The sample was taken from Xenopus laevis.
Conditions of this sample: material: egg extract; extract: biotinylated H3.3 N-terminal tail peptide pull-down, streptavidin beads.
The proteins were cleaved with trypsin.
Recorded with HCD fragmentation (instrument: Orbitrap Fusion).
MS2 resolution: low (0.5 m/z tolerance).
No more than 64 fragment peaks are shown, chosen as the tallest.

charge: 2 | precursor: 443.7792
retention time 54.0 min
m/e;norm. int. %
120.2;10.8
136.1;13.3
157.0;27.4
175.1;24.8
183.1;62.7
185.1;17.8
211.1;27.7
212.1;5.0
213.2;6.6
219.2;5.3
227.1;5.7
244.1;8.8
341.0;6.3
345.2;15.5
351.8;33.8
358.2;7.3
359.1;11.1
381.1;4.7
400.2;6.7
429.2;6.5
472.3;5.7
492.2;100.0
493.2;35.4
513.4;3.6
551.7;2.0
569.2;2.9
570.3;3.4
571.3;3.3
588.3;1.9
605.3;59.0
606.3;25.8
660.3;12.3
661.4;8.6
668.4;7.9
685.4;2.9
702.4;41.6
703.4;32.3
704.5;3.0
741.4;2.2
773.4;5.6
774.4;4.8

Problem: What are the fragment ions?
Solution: 175.1 is y1, 345.2 is y3, 492.2 is y4, 605.3 is y5, 702.4 is y6, 351.8 is y6(2+), 773.4 is y7, 185.1 is b2, 588.3 is y5-NH3, 685.4 is y6-NH3, 157.0 is y1-H2O or a2, 120.2 is imm F, 493.2 is y4 M+1, 606.3 is y5 M+1

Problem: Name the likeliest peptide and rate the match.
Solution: LAPLFAVR - high

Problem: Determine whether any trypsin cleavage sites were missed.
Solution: Count: 0.

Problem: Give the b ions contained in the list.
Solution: b2.